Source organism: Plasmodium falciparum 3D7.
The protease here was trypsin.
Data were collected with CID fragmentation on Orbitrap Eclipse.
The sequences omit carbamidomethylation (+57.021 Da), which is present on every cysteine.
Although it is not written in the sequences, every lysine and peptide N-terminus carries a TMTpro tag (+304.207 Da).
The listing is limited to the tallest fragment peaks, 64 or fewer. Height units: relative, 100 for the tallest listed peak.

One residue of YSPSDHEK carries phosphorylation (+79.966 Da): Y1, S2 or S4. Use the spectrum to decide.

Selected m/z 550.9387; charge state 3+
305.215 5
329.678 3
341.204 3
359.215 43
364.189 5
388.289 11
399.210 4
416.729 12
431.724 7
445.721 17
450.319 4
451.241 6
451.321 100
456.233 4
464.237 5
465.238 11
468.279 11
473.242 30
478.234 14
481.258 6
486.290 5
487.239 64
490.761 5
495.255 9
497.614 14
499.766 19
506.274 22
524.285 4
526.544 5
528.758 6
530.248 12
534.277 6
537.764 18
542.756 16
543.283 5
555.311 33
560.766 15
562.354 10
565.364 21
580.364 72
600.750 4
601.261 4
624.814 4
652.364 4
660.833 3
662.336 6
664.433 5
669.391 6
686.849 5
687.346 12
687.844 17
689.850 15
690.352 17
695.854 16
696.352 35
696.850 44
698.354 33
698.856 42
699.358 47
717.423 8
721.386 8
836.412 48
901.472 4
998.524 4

Modification site S4, peptide YSPS(ph)DHEK. Putting the modification on S4 matches b2 at 555.311 and b3 at 652.364; putting it on S2 does not. Compatible with b1 at 468.279, b2 at 555.311 and b3 at 652.364: S4. Not compatible: Y1.

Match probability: 0.99
Matched peaks: 451.321 is y1, 580.364 is y2, 717.423 is y3, 359.215 is y3^2, 416.729 is y4^2, 468.279 is b1, 555.311 is b2, 652.364 is b3, 600.750 is b7^2, 562.354 is y2-H2O, 901.472 is y5-H3PO4, 451.241 is y5-H3PO4^2, 998.524 is y6-H3PO4, 499.766 is y6-H3PO4^2, 543.283 is y7-H3PO4^2, 721.386 is b4-H3PO4, 836.412 is b5-H3PO4, 487.239 is b6-H3PO4^2, 305.215 is tag ion